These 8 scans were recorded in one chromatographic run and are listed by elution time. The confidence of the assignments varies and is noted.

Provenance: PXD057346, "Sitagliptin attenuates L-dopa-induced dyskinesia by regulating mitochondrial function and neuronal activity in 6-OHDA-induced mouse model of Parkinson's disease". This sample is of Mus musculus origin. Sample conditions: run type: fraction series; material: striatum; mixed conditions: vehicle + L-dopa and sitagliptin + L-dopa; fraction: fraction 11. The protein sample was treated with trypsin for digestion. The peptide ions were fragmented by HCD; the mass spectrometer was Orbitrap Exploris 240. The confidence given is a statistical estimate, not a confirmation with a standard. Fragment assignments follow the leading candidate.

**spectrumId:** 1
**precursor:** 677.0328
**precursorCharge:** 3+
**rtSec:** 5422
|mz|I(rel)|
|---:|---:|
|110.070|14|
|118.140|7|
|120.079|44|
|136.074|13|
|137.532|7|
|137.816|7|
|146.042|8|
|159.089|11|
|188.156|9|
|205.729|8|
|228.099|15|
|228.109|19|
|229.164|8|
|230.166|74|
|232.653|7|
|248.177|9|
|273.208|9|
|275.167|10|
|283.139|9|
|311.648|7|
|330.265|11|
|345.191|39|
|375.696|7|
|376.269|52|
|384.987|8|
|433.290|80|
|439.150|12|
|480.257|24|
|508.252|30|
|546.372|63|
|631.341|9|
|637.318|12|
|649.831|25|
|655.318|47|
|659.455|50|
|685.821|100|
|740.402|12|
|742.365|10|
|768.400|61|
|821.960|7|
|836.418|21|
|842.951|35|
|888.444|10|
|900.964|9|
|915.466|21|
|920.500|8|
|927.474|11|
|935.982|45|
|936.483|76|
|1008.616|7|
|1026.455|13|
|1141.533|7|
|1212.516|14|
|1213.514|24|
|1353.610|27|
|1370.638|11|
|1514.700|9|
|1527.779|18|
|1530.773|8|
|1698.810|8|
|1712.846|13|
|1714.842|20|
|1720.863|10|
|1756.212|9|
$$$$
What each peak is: {"376.269": "y1 +K[TMT6plex]", "433.290": "y2 +G", "546.372": "y3 +L", "659.455": "y4 +I", "842.951": "y12++", "345.191": "b1 +[TMT6plex]-D", "508.252": "b2 +Y", "655.318": "b3 +F", "768.400": "b4 +L", "915.466": "b5 +F", "637.318": "b8++ +RDS", "1370.638": "b9 +D[Dehydrated]", "685.821": "b9++", "742.365": "b10++ +I", "1353.610": "b9-NH3", "480.257": "a2", "740.402": "a4", "120.079": "immonium F", "136.074": "immonium Y", "230.166": "whole tag"}
Candidate sequences:
1. [TMT6plex]-DYFLFRDSD[Dehydrated]ILGK[TMT6plex] - tentative
2. [TMT6plex]-DYFLFRDS[Dehydrated]DILGK[TMT6plex] - speculative
3. [TMT6plex]-DYFLFRD[Dehydrated]SDILGK[TMT6plex] - speculative
Same sequence; the site is what is uncertain.

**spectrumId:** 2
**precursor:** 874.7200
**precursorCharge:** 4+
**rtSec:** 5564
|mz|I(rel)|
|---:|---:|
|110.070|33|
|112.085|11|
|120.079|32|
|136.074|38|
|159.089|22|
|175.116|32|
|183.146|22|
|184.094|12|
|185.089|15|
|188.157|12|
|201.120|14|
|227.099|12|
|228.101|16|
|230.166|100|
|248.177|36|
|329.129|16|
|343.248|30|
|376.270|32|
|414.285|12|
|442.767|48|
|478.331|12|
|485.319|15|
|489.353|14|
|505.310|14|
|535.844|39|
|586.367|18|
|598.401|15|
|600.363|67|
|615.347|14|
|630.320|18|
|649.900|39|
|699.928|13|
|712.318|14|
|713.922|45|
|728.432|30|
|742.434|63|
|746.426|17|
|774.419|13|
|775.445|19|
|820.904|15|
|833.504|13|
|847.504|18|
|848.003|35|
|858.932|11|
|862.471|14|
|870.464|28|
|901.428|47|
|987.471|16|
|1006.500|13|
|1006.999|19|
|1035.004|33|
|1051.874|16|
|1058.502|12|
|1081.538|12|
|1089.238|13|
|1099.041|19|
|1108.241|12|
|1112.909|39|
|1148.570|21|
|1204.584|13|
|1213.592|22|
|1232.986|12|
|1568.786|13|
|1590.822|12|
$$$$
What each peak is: {"175.116": "y1 +R", "615.347": "y6", "728.432": "y7 +L", "442.767": "y8++ +R", "630.320": "y11++ +MED", "901.428": "y16++", "1006.500": "y18++ +PI", "1035.004": "y19++ +G", "1099.041": "y20++ +Q", "1148.570": "y21++ +V", "343.248": "b1 +[TMT6plex]-L", "414.285": "b2 +A", "485.319": "b3 +A", "598.401": "b4 +L", "478.331": "b5++ +K[TMT6plex]", "535.844": "b6++ +D", "600.363": "b7++ +E", "649.900": "b8++ +V", "713.922": "b9++ +Q", "742.434": "b10++ +G", "847.504": "b12++ +PI", "1204.584": "y22-NH3++", "586.367": "internal LK[TMT6plex]D", "112.085": "immonium R-NH3", "230.166": "whole tag", "848.003": "b12++ isotope", "1006.999": "y18++ isotope"}
Candidate sequences:
1. [TMT6plex]-LAALK[TMT6plex]DEVQGPIPSTQEMEDRLAALQGR selected as M+1 - firm
Calculated monoisotopic mass: 3493.8968 Da | Cleavages seen: 16 of 27

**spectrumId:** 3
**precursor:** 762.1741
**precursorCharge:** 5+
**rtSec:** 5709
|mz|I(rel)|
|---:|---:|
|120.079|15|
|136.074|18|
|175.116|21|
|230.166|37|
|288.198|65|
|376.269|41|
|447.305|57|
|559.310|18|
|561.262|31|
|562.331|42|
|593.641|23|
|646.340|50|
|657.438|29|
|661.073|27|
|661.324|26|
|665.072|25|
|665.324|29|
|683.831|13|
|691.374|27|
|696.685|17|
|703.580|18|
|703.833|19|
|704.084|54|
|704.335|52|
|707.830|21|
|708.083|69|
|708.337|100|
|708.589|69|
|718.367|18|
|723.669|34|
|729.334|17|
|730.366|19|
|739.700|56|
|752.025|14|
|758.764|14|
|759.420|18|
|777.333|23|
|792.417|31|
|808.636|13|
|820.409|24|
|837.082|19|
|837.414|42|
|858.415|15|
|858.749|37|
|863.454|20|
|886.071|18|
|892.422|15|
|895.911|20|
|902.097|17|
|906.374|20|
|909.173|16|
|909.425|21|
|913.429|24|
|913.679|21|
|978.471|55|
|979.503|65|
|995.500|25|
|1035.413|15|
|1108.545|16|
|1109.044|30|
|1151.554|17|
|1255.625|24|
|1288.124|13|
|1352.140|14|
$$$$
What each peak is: {"376.269": "y1 +K[TMT6plex]", "447.305": "y2 +A", "562.331": "y3 +D", "691.374": "y4 +E", "792.417": "y5 +T", "863.454": "y6 +A", "730.366": "b10++", "696.685": "b15+++", "1109.044": "b16++ +E", "739.700": "b16+++", "820.409": "b18+++ +LE", "858.749": "b19+++ +D", "1352.140": "b20++ +E", "758.764": "precursor-NH3^5", "230.166": "whole tag"}
Candidate sequences:
1. [TMT6plex]-RALEQQVEEM[Oxidation]RTQ[Deamidated]LEELEDELQATEDAK[TMT6plex] - speculative
2. [TMT6plex]-RALEQQVEEM[Oxidation]RTQLEELEDELQ[Deamidated]ATEDAK[TMT6plex] - speculative
3. [TMT6plex]-RALEQQVEEM[Oxidation]RTQLEELEDELQATEDAK[TMT6plex] selected as M+1 - speculative

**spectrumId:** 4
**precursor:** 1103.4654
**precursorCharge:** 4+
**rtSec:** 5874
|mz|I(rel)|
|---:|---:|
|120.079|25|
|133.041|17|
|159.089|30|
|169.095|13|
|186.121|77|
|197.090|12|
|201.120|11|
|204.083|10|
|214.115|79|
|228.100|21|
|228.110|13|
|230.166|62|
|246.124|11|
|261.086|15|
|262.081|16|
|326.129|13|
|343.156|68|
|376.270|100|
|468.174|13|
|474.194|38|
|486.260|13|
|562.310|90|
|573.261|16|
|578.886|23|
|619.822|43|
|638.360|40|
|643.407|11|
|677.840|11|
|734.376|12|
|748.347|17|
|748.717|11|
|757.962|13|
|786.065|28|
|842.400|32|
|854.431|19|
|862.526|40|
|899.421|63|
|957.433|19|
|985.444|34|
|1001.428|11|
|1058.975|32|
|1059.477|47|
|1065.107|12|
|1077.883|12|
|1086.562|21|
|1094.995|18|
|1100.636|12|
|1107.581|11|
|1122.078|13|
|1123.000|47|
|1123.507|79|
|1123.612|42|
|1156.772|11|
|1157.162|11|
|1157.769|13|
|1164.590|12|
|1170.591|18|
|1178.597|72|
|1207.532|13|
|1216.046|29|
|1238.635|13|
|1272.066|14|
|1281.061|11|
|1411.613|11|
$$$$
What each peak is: {"376.270": "y1 +K[TMT6plex]", "638.360": "y3 +FD", "854.431": "y5 +TD", "1123.612": "y7 +IR", "562.310": "y7++", "1238.635": "y8 +D", "619.822": "y8++", "842.400": "y12++", "899.421": "y13++ +N", "985.444": "y15++ +GD", "1058.975": "y16++ +F", "1123.000": "y18++ +GA", "1216.046": "y19++ +W", "214.115": "b2 +NV", "343.156": "b3 +E", "474.194": "b4 +M", "573.261": "b5 +V", "1001.428": "b9", "1207.532": "y19-NH3++", "197.090": "b2-NH3", "326.129": "b3-NH3", "186.121": "a2", "261.086": "internal EM", "262.081": "internal NM[Oxidation]", "486.260": "internal DIRT", "120.079": "immonium F", "133.041": "immonium C(cam)", "159.089": "immonium W", "230.166": "whole tag", "1059.477": "y16++ isotope", "1123.507": "y18++ isotope"}
Candidate sequences:
1. NVEMVEGNQGQMC[Carbamidomethyl]INM[Oxidation]EWGAFGDNGC[Carbamidomethyl]LDDIRTDFDK[TMT6plex] - tentative
2. NVEMVEGNQGQM[Oxidation]C[Carbamidomethyl]INMEWGAFGDNGC[Carbamidomethyl]LDDIRTDFDK[TMT6plex] - tentative
Same sequence; the site is what is uncertain.

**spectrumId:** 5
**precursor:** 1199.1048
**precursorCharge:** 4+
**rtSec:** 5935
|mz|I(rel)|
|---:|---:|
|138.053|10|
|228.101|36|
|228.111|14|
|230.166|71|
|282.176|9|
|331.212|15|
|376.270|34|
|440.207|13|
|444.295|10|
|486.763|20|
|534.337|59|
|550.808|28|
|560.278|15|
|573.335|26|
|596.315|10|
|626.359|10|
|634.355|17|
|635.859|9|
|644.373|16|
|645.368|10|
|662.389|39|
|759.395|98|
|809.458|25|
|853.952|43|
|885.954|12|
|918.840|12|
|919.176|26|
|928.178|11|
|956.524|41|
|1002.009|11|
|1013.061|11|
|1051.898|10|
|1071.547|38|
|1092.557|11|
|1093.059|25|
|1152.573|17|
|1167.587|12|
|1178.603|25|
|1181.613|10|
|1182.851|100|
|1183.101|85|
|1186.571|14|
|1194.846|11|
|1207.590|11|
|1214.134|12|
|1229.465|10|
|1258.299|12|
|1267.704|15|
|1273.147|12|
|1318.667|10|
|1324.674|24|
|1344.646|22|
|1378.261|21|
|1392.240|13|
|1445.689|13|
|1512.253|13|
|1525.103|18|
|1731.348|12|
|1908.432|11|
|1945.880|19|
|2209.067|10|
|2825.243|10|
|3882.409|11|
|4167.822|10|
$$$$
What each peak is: {"376.270": "y1 +K[TMT6plex]", "534.337": "y3 +GT", "662.389": "y4 +Q", "809.458": "y5 +F", "956.524": "y6 +F", "1071.547": "y7 +D", "1186.571": "y8 +D", "1344.646": "y10 +SA", "1445.689": "y11 +T", "1945.880": "y16", "331.212": "b1 +[TMT6plex]-T", "444.295": "b2 +I", "573.335": "b3 +E", "644.373": "b4 +A", "759.395": "b5 +N[Deamidated]", "486.763": "b7++ +GR", "560.278": "b8++ +M[Oxidation]", "885.954": "b15++", "645.368": "y4-NH3", "1207.590": "y18-NH3++", "626.359": "b4-H2O", "1267.704": "b10-CH4SO", "440.207": "internal PGGID", "230.166": "whole tag"}
Candidate sequences:
1. [TMT6plex]-TIEAN[Deamidated]GRM[Oxidation]VIPGGIDVNTYLQK[TMT6plex]PSQGMTSADDFFQGTK[TMT6plex] selected as M+2 - good
Calculated monoisotopic mass: 4790.4504 Da | Cleavages seen: 18 of 37

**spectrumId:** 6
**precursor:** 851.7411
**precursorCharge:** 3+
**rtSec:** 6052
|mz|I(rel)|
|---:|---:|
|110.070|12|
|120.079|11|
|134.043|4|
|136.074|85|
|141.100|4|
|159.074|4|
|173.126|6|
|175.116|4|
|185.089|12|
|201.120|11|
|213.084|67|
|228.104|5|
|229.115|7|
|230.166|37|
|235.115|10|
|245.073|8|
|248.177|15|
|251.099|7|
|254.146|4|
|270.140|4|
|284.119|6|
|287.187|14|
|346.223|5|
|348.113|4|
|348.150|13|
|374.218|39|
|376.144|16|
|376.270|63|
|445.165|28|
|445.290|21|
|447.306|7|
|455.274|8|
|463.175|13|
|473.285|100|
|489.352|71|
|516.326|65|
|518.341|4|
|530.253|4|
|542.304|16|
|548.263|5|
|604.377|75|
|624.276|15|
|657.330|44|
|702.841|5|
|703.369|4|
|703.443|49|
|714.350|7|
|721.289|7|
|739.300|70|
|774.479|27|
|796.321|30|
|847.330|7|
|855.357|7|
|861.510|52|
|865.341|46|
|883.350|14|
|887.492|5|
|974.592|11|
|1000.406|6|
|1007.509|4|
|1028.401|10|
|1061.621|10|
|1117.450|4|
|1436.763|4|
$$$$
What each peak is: {"376.270": "y1 +K[TMT6plex]", "489.352": "y2 +L", "604.377": "y3 +D", "703.443": "y4 +V", "774.479": "y5 +A", "861.510": "y6 +S", "974.592": "y7 +L", "1061.621": "y8 +S", "1436.763": "y11 +PDY", "287.187": "b1 +[TMT6plex]-G", "374.218": "b2 +S", "473.285": "b3 +V", "624.276": "b4 +C[Trioxidation]", "739.300": "b5 +D", "796.321": "b6 +G", "883.350": "b7 +S", "1117.450": "b9 +YA", "455.274": "b3-H2O", "721.289": "b5-H2O", "865.341": "b7-H2O", "1028.401": "b8-H2O", "346.223": "a2", "445.290": "a3", "855.357": "a7", "159.074": "internal SA", "173.126": "internal SL-CO", "185.089": "internal PD-CO", "201.120": "internal SL", "213.084": "internal PD", "229.115": "internal DL", "251.099": "internal SY", "284.119": "internal APD", "376.144": "internal PDY", "463.175": "internal PDYS", "136.074": "immonium Y", "230.166": "whole tag"}
Candidate sequences:
1. [TMT6plex]-GSVC[Trioxidation]DGSYAPDYSLSAVDLK[TMT6plex] - good
Calculated monoisotopic mass: 2552.2358 Da | Cleavages seen: 16 of 19

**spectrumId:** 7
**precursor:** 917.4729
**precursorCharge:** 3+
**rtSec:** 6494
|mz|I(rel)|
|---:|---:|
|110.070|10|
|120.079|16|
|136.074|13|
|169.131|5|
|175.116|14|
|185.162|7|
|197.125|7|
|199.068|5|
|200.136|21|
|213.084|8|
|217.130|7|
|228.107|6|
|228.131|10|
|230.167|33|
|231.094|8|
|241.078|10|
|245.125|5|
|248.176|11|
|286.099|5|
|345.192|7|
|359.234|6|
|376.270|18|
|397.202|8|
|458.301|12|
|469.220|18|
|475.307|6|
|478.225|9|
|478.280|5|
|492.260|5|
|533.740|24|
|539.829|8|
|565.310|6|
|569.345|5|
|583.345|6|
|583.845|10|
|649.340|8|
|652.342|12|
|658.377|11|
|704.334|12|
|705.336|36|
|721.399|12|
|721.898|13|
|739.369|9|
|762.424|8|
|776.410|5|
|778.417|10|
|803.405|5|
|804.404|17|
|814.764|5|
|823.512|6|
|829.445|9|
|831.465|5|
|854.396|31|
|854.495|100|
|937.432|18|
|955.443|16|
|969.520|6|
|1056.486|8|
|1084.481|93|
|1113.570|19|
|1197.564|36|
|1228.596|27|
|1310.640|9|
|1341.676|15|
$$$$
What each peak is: {"175.116": "y1 +R", "359.234": "y3 +AI", "458.301": "y4 +V", "658.377": "y6 +AE", "854.495": "y8 +PV", "969.520": "y9 +D", "1113.570": "y11 +GS", "1228.596": "y12 +N[Deamidated]", "1341.676": "y13 +L", "478.280": "b2 +[TMT6plex]-TF", "565.310": "b3 +S", "652.342": "b4 +S", "739.369": "b5 +S", "854.396": "b6 +D", "955.443": "b7 +T", "1084.481": "b8 +E", "1197.564": "b9 +L", "1310.640": "b10 +L", "937.432": "b7-H2O", "1056.486": "a8", "169.131": "internal PV-CO", "197.125": "internal PV", "213.084": "internal DP", "231.094": "internal TE", "397.202": "internal PVAE", "120.079": "immonium F", "230.167": "whole tag"}
Candidate sequences:
1. [TMT6plex]-TFSSSDTELLVLN[Deamidated]GSDPVAEVAIR - good
Calculated monoisotopic mass: 2749.4225 Da | Cleavages seen: 18 of 23

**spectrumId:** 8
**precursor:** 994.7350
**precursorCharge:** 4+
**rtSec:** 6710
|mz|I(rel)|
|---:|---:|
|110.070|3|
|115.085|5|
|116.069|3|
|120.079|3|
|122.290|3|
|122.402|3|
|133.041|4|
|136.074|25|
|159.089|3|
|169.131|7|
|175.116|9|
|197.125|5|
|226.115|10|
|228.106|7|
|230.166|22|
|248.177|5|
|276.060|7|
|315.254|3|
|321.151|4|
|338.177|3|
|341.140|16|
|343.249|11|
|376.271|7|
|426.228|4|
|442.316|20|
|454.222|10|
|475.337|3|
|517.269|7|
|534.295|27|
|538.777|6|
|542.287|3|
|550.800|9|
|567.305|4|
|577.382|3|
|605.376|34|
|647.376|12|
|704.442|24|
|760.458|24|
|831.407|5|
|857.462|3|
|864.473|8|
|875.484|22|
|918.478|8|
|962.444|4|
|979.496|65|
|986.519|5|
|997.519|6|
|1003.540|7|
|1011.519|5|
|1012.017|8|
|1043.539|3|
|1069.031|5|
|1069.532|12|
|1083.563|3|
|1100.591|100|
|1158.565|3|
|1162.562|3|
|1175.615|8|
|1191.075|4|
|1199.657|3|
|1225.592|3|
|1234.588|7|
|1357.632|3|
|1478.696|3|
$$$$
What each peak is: {"175.116": "y1 +R", "338.177": "y2 +Y", "534.295": "y4 +PV", "647.376": "y5 +L", "760.458": "y6 +L", "875.484": "y7 +D", "1003.540": "y8 +Q", "1100.591": "y9 +P", "550.800": "y9++", "1199.657": "y10 +V", "343.249": "b1 +[TMT6plex]-L", "442.316": "b2 +V", "605.376": "b3 +Y", "704.442": "b4 +V", "864.473": "b5 +C[Carbamidomethyl]", "979.496": "b6 +D", "1175.615": "b8 +PV", "1478.696": "b11 +MGD", "918.478": "b12++ +K[TMT6plex]", "1011.519": "b13++ +W", "1069.031": "b14++ +N[Deamidated]", "321.151": "y2-NH3", "517.269": "y4-NH3", "986.519": "y8-NH3", "1083.563": "y9-NH3", "542.287": "y9-NH3++", "315.254": "a1", "577.382": "a3", "169.131": "internal PV-CO", "197.125": "internal PV", "226.115": "internal PQ", "276.060": "internal C[Carbamidomethyl]D", "341.140": "internal PQD", "454.222": "internal PQDL", "567.305": "internal PQDLL", "857.462": "internal PVMGDK[TMT6plex]", "133.041": "immonium C(cam)", "136.074": "immonium Y", "159.089": "immonium W", "230.166": "whole tag", "1012.017": "b13++ isotope", "1069.532": "b14++ isotope"}
Candidate sequences:
1. [TMT6plex]-LVYVC[Carbamidomethyl]DPVMGDK[TMT6plex]WN[Deamidated]GEGSM[Oxidation]YVPQDLLPVYR - good
Calculated monoisotopic mass: 3974.9663 Da | Cleavages seen: 20 of 29